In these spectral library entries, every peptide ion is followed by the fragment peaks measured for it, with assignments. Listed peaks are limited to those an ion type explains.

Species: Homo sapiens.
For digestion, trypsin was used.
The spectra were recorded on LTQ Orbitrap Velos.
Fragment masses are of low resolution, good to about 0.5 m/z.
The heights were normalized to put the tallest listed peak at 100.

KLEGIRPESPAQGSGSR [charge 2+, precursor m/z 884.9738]
614.81 5 y12++
680.43 2 b6-NH3
691.05 9 y14-H2O++
697.42 16 b6
700.02 100 y14++
759.32 9 y8
812.37 9 y16-H2O++ or y16-NH3++
846.38 42 y9
847.32 9 y9 iso1
875.83 26 prec-H2O++
923.54 28 b8
924.58 10 b8 iso1
1010.52 4 b9
1072.46 38 y11
1073.48 10 y11 iso1
1178.54 4 b11
1211.54 2 y12-NH3
1381.58 3 y14-NH3
Probability: 99%

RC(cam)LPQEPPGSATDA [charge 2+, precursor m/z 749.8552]
618.10 9 y7
647.82 10 b12++
655.13 21 b5
697.27 7 y8-H2O
705.60 14 b13++
715.20 91 y8
784.37 100 b6
785.35 10 b6 iso1
881.28 7 b7
1069.42 13 y11
Probability: 99%